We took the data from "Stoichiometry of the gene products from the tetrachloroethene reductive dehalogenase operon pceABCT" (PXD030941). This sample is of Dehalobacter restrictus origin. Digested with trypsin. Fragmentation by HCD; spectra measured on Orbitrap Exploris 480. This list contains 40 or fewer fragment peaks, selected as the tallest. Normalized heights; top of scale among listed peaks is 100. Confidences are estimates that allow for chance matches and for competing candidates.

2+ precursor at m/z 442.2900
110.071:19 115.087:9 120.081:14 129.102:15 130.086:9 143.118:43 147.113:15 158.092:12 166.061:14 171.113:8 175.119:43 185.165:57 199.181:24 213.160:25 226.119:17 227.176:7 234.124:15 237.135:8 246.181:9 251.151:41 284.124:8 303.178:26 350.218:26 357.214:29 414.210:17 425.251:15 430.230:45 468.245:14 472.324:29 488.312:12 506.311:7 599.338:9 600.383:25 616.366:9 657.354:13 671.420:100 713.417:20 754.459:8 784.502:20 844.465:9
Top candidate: VLAQAIIR
Estimated probability: 99%
PTMs: none
Molecular formula: C40H74N12O10
Monoisotopic mass: 882.5651 Da
Error: +0.4 ppm
Bonds covered: 5 of 7
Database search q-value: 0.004
From protein: Chaperonin GroEL (groL, A0A857DKG4)
Residues: 93-100
Cleavage: one end was not made by the enzyme
Annotation:
  671.420 y6
  185.165 a2
  175.119 y1
  472.324 y4
  213.160 b2
  600.383 y5
  784.502 y7
  158.092 y1-NH3